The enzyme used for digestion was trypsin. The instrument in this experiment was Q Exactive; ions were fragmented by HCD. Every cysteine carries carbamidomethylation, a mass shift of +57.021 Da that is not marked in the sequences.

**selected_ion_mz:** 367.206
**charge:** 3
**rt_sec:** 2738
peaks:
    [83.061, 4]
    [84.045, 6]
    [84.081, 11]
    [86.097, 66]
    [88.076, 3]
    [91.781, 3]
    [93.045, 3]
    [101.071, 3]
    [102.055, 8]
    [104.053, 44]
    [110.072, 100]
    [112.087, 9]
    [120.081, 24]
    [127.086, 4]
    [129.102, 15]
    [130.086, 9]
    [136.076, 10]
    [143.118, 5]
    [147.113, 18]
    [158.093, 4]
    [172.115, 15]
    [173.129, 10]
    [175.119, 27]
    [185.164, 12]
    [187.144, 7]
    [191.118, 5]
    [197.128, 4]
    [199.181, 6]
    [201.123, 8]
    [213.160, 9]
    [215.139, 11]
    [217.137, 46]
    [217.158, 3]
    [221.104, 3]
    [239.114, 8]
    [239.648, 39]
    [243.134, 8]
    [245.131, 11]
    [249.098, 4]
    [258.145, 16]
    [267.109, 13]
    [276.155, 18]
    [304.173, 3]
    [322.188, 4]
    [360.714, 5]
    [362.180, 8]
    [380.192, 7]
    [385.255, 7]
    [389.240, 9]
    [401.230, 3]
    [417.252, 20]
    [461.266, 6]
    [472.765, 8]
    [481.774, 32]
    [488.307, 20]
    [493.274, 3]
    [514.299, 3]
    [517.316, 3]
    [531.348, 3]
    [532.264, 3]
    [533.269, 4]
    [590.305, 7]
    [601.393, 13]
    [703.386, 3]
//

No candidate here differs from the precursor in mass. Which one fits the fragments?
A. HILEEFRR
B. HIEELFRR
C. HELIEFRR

C. Matched b and y ions stand at 5 for A, 5 for B and 9 for C.

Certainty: 99%
Matched peaks: 84.045 imm(E-H2O), 86.097 imm(L/I), 102.055 imm(E), 110.072 imm(H), 112.087 imm(R-NH3), 120.081 imm(F), 158.093 y1-NH3, 175.119 y1, 215.139 EL-CO internal, 239.114 a2, 239.648 y3++, 243.134 EL internal, 249.098 b2-H2O, 267.109 b2, 304.173 y4++, 360.714 y5++, 362.180 b3-H2O, 380.192 b3, 417.252 y6++, 461.266 y3-NH3, 472.765 y7-H2O++, 481.774 y7++, 493.274 b4, 590.305 y4-NH3, 703.386 y5-NH3